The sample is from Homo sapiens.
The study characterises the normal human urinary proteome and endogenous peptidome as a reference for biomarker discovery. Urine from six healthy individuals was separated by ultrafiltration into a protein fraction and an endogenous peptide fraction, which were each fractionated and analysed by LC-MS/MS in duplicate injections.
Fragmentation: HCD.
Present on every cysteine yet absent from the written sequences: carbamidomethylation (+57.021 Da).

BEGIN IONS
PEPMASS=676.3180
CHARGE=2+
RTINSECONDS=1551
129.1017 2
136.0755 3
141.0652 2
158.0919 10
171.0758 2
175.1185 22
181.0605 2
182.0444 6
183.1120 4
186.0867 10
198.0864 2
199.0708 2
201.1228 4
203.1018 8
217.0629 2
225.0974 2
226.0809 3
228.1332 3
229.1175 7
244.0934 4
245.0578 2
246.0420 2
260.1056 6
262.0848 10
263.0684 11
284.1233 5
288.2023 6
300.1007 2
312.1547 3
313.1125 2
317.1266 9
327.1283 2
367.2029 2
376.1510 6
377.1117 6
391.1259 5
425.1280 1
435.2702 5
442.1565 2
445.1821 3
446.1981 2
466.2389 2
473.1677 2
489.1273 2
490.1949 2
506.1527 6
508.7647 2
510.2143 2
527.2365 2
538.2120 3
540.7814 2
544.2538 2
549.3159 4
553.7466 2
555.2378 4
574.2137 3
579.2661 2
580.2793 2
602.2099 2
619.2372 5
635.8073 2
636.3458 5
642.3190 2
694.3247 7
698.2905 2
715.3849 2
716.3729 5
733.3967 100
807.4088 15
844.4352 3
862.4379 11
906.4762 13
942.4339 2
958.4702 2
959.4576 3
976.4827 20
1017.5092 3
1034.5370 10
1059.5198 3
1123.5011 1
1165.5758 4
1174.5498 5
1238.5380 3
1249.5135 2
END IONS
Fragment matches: 175.1185: y1, 288.2023: y2, 435.2702: y3, 549.3159: y4, 636.3458: y5, 733.3967: y6, 367.2029: y6 2+, 862.4379: y7, 976.4827: y8, 1238.5380: y10, 229.1175: b2, 376.1510: b3, 490.1949: b4, 619.2372: b5, 158.0919: y1-NH3, 715.3849: y6-H2O, 716.3729: y6-NH3, 844.4352: y7-H2O, 958.4702: y8-H2O, 959.4576: y8-NH3, 1059.5198: y9-CH4SO, 553.7466: y9-NH3 2+, 1174.5498: y10-CH4SO, 312.1547: b3-CH4SO, 473.1677: b4-NH3, 555.2378: b5-CH4SO, 602.2099: b5-NH3, 201.1228: a2, 226.0809: internal NE-H2O, 244.0934: internal NE, 262.0848: internal M(ox)N, 263.0684: internal DM(ox), 377.1117: internal DM(ox)N, 391.1259: internal M(ox)NE, 506.1527: internal DM(ox)NE
Proposed sequence: IDM(ox)NEPSNFIR 99%
Molecular formula: C57H90N16O20S
Precursor mass error: -1.7 ppm
Matched intensity: 63%
Species: Homo sapiens
Precursor neutral mass: 1350.621 Da
Residues the ladder does not order: none